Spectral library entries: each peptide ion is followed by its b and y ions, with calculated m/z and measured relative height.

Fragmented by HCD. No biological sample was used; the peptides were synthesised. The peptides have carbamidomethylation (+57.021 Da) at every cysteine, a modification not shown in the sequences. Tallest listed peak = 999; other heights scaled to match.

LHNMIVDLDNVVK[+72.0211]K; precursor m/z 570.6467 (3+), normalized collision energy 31
147.113 415 "y1"
248.620 69 "b4^2"
251.150 462 "b2"
305.163 72 "b5^2"
330.208 18 "y5^2"
347.229 801 "y2"
354.697 33 "b6^2"
365.193 309 "b3"
387.721 7 "y6^2"
412.210 102 "b7^2"
444.263 34 "y7^2"
446.297 999 "y3"
468.752 46 "b8^2"
496.234 877 "b4"
501.777 22 "y8^2"
526.266 58 "b9^2"
551.311 37 "y9^2"
583.287 90 "b10^2"
609.318 929 "b5"
632.821 7 "b11^2"
659.409 631 "y5"
708.386 298 "b6"
774.436 516 "y6"
782.414 64 "b13^2"
823.413 469 "b7"
887.520 207 "y7"
936.497 81 "b8"
1002.547 171 "y8"
1051.524 79 "b9"
1101.615 48 "y9"
1165.567 151 "b10"
1264.635 25 "b11"
1363.704 20 "b12"

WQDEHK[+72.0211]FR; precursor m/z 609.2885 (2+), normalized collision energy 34
175.119 229 "y1"
315.145 88 "b2"
322.187 210 "y2"
330.185 71 "y4^2"
394.706 26 "y5^2"
430.172 29 "b3"
452.220 75 "y6^2"
516.249 55 "y7^2"
522.303 310 "y3"
559.215 12 "b4"
659.362 386 "y4"
696.274 55 "b5"
788.405 314 "y5"
896.390 19 "b6"
903.432 999 "y6"
1031.490 334 "y7"
1043.458 29 "b7"

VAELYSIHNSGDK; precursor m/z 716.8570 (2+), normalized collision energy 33
147.113 167 "y1"
171.113 801 "b2"
300.155 803 "b3"
319.161 61 "y3"
406.193 137 "y4"
413.239 141 "b4"
429.209 51 "y8^2"
510.741 117 "y9^2"
520.236 346 "y5"
567.283 115 "y10^2"
631.804 147 "y11^2"
657.295 591 "y6"
667.323 172 "y12^2"
770.379 234 "y7"
857.411 905 "y8"
1020.474 999 "y9"
1133.559 330 "y10"
1262.601 192 "y11"

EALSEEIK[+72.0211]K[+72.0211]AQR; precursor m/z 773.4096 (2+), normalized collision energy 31
175.119 214 "y1"
201.087 340 "b2"
303.178 148 "y2"
314.171 105 "b3"
374.215 334 "y3"
444.269 81 "y6^2"
573.312 55 "y8^2"
574.331 245 "y4"
659.288 35 "b6"
686.354 19 "b11^2"
774.447 999 "y5"
887.531 267 "y6"
1016.573 275 "y7"
1145.616 153 "y8"
1232.648 397 "y9"
1243.642 20 "b10"
1345.732 68 "y10"

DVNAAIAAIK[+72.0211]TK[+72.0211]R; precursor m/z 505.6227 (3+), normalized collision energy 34
175.119 358 "y1"
215.103 200 "b2"
238.645 21 "y3^2"
329.146 157 "b3"
338.703 90 "y4^2"
375.235 152 "y2"
395.245 111 "y5^2"
400.183 122 "b4"
471.220 250 "b5"
476.283 689 "y3"
584.304 61 "b6"
655.341 96 "b7"
676.399 999 "y4"
726.378 53 "b8"
789.483 404 "y5"
860.520 416 "y6"
931.557 571 "y7"
1044.641 197 "y8"
1115.678 72 "y9"

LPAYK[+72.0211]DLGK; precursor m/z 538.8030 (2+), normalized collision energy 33
147.113 130 "y1"
204.134 129 "y2"
211.144 109 "b2"
282.181 44 "b3"
317.218 221 "y3"
398.216 23 "y6^2"
432.245 103 "y4"
433.735 10 "y7^2"
445.245 21 "b4"
482.261 999 "y8^2"
632.361 155 "y5"
760.388 64 "b6"
795.425 392 "y6"
866.462 612 "y7"
873.472 6 "b7"
963.515 311 "y8"